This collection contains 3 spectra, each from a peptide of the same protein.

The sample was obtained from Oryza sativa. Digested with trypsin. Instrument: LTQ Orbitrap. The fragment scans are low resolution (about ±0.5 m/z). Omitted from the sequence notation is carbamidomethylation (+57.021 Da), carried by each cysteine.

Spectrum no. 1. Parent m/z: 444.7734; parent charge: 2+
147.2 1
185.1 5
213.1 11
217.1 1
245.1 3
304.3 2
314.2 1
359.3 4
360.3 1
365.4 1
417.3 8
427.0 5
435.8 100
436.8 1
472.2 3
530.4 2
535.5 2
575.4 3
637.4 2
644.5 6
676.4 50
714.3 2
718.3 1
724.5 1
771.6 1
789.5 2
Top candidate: VLTSEVIK
Certainty: secure
Peak labels:
ion	m/z
y3	359.3
y5	575.4
y6	676.4
b2	213.1
a2	185.1
parent-H2O++	435.8

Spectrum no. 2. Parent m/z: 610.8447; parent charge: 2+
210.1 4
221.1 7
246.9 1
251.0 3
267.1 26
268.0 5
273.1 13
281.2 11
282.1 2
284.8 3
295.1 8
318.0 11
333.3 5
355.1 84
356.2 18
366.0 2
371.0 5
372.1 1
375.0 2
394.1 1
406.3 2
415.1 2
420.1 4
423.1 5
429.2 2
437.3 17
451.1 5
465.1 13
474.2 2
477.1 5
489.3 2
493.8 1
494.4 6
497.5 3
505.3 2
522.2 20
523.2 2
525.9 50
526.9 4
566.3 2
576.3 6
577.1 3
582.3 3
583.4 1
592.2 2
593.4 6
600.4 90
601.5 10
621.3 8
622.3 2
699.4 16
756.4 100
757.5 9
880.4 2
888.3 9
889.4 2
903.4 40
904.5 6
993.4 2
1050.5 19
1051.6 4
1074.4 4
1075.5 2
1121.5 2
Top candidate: VAFFGVPGLWK
Certainty: secure
Peak labels:
ion	m/z
y2	333.3
y5	600.4
y6	699.4
y7	756.4
y8	903.4
y9	1050.5
y9++	525.9
y10	1121.5
b3	318.0
b4	465.1
b5	522.2
b6	621.3
b10	1074.4
y5-H2O	582.3
a4	437.3
a6	593.4
b5 iso1	523.2
y5-H2O iso1	583.4
y5 iso1	601.5
b6 iso1	622.3
y7 iso1	757.5
y8 iso1	904.5
y9 iso1	1051.6
b10 iso1	1075.5

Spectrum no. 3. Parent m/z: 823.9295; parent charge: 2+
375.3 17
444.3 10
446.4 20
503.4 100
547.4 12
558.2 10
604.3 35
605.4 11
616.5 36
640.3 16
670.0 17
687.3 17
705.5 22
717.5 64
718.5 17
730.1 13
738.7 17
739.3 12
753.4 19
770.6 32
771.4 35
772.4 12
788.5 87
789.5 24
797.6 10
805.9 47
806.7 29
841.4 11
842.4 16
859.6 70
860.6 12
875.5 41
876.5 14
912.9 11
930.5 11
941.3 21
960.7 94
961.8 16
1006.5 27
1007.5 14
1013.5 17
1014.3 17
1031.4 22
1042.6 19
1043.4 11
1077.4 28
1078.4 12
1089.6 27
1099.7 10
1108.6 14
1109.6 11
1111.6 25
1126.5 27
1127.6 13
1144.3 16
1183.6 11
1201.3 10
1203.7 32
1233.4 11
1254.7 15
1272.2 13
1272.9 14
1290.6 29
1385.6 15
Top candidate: LGWSNETAATIGAISR
Certainty: secure
Peak labels:
ion	m/z
y3	375.3
y4	446.4
y5	503.4
y6	616.5
y7	717.5
y9	859.6
y10	960.7
y11	1089.6
y12	1203.7
b4	444.3
b5	558.2
b6	687.3
b9	930.5
b10	1031.4
b7-NH3	771.4
b8-H2O	841.4
b8-NH3	842.4
b10-H2O	1013.5
b12-H2O	1183.6
b13-H2O	1254.7
b7 or y8	788.5
y7 iso1	718.5
b7-NH3 iso1	772.4
y9 iso1	860.6
y10 iso1	961.8

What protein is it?
RING-type E3 ubiquitin transferase (OsJ_18429, B9FPF5).